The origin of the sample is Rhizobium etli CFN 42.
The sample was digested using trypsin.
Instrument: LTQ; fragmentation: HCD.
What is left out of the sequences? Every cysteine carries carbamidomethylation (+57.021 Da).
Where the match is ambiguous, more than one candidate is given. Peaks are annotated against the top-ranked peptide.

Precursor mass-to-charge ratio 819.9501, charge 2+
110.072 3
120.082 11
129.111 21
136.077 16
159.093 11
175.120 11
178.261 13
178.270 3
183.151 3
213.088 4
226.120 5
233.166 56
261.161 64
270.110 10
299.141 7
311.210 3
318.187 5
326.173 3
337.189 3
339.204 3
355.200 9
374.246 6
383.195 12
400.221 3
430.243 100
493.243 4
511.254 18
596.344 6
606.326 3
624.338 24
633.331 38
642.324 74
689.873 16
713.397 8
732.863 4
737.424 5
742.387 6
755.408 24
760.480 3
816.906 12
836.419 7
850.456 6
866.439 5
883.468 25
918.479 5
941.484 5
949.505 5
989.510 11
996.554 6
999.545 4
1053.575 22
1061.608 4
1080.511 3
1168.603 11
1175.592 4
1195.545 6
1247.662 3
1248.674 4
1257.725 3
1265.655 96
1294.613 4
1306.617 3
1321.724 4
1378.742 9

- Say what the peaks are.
  120.082 imm. F | 175.120 y1 | 213.088 int PD | 233.166 a2 | 261.161 b2 | 270.110 int PDG | 326.173 int LPD | 339.204 int QIP | 374.246 b3 | 383.195 int LPDG | 430.243 y4 | 511.254 int PDGLQ | 624.338 int PDGLQI | 633.331 y12²⁺ | 642.324 y6 | 689.873 y13²⁺ | 755.408 y7 | 866.439 y8-NH3 | 883.468 y8 | 996.554 y9 | 1053.575 y10 | 1168.603 y11 | 1265.655 y12 | 1378.742 y13

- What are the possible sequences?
  1. FILPDGLQIPDPASR (99%)

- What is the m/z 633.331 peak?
  The peak at m/z 633.331 belongs to y12²⁺, i.e. the last 12 residues (PDGLQIPDPASR), charge 2+.